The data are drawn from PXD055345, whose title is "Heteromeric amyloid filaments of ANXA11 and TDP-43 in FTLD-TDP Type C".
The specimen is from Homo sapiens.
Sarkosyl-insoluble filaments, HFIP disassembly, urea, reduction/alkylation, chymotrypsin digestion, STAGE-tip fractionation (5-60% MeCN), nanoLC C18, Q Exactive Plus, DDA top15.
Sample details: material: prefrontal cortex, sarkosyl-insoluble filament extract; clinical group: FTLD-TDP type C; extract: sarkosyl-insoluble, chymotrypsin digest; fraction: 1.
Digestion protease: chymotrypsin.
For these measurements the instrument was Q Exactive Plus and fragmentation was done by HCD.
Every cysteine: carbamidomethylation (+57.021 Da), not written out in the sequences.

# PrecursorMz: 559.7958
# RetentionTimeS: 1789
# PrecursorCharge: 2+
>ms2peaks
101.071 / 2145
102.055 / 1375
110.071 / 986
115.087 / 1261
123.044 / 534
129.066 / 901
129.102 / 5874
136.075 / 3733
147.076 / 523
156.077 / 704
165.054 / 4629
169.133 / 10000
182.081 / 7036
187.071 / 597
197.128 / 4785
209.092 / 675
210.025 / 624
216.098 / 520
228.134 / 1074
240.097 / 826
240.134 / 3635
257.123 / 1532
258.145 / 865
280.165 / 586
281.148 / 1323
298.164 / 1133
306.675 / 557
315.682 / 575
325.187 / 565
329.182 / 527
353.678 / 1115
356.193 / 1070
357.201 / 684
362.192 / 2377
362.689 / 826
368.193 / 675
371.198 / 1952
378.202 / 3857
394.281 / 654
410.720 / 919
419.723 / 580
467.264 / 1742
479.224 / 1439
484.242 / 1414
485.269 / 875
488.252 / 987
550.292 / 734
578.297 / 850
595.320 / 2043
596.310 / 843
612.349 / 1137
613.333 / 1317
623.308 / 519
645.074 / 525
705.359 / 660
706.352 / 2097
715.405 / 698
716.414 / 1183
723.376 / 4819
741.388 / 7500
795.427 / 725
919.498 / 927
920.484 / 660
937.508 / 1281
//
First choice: EKAGVQQPVY 99%
Modifications: none
Elemental formula: C50H79N13O16
Theoretical neutral mass: 1117.5768 Da
Mass error: +0.2 ppm
Explained intensity: 69%
Bonds covered: 7 of 9
Organism: Homo sapiens
Neutral mass: 1117.577 Da
Identified fragments: imm. Q 101.071; a1 102.055; int AG 129.066; imm. Y 136.075; int PV-CO 169.133; y1 182.081; int PV 197.128; int VQ 228.134; b2-H2O 240.134; int QQ 257.123; b2 258.145; y2 281.148; b6-H2O^2+ 298.164; int QPV 325.187; b3 329.182; int VQQ 356.193; b7-H2O^2+ 362.192; b7-NH3^2+ 362.689; b4-H2O 368.193; b7^2+ 371.198; y3 378.202; b8-H2O^2+ 410.720; b8^2+ 419.723; b5-H2O 467.264; b5 485.269; y4-H2O 488.252; b6-H2O 595.320; b6-NH3 596.310; b6 613.333; b7-H2O 723.376; b7 741.388; b9-H2O 919.498; b9-NH3 920.484; b9 937.508